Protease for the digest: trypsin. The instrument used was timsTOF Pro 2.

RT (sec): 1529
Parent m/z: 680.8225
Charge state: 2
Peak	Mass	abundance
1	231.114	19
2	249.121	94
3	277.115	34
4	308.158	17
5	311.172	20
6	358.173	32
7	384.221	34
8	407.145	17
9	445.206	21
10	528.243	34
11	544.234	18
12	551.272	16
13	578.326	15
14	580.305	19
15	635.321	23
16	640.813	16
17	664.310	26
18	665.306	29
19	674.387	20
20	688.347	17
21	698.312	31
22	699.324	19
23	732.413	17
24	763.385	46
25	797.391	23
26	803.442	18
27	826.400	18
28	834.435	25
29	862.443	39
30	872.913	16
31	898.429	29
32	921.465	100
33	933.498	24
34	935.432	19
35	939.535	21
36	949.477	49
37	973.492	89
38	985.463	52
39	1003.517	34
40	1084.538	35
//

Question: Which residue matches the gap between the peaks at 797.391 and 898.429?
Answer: They sit 101.038 apart, and that matches threonine (T) (residue mass 101.048).

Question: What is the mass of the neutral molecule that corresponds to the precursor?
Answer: The neutral mass is 1359.630 Da, from (m/z − 1.00728) × 2.

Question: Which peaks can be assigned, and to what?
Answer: a2 249.121 | b2 277.115 | b3-H2O 358.173 | b4-H2O 445.206 | y4 551.272 | y5 698.312 | y6 797.391 | y7-CH4SO 834.435 | y7 898.429 | y8-CH4SO 921.465 | y8 985.463 | y9 1084.538

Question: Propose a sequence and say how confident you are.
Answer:
- EFVSTVM(ox)EQFK	very strong, 99%

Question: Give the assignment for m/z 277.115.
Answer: m/z 277.115 is identified as b2, representing the first 2 residues (EF), charge 1+.

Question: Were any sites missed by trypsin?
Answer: The peptide contains none.